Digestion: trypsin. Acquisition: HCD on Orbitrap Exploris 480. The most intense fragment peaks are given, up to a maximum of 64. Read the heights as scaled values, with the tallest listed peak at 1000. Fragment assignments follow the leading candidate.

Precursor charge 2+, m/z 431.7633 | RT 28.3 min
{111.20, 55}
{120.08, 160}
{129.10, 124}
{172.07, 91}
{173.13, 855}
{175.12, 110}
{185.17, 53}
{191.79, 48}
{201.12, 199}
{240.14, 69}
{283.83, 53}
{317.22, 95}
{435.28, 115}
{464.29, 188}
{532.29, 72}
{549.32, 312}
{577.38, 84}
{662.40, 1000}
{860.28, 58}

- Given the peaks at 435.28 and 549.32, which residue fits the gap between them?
  The spacing of 114.04 matches asparagine (N), whose residue mass is 114.04.

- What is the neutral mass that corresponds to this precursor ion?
  Applying (m/z − 1.00728) × 2 yields 861.512 Da.

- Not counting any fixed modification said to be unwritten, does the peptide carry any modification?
  No, there is none to report.

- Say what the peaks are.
  175.12 [y1 +R], 435.28 [y3 +FL], 549.32 [y4 +N], 662.40 [y5 +L], 201.12 [b2 +TV], 532.29 [y4-NH3], 173.13 [a2], 120.08 [imm. F]

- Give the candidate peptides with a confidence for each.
  TVLNFLR, probability 0.98

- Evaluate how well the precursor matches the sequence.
  The calculated m/z is 431.7609, so the error is +5.6 ppm.

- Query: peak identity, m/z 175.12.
  Identity of m/z 175.12: y1 - the last residue (R), charge 1+.